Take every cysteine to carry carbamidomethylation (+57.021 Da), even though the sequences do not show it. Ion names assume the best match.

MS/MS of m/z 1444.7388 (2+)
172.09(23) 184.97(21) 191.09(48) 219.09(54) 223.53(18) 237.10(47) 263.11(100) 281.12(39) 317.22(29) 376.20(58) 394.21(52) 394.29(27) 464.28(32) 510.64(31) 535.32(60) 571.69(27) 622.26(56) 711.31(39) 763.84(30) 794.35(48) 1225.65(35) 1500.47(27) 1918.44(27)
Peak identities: [(317.22, "y3 +GLK"), (464.28, "y4 +F"), (535.32, "y5 +A"), (1225.65, "y12"), (281.12, "b2 +[Acetyl]-TH"), (394.21, "b3 +L"), (711.31, "b6 +MDA"), (263.11, "b2-H2O"), (376.20, "b3-H2O"), (622.26, "b5-H2O"), (794.35, "b7-H2O")]
First choice: [Acetyl]-THLMDATPLTLGQEISGYAAQLAFGLK (tentative, 40%) or anything else (tentative, 60%)
Measured neutral mass: 2887.463 Da

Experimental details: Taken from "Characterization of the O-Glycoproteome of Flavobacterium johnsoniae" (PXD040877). The sample under study is from Flavobacterium johnsoniae UW101. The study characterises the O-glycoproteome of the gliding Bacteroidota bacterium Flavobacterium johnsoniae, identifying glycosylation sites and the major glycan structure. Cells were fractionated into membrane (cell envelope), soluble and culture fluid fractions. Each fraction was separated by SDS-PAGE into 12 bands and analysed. Experimental condition: strain: UW101; material: soluble fraction; extract: SDS-PAGE gel bands, trypsin digest. Digested with trypsin. Spectrometer: Orbitrap Fusion Lumos.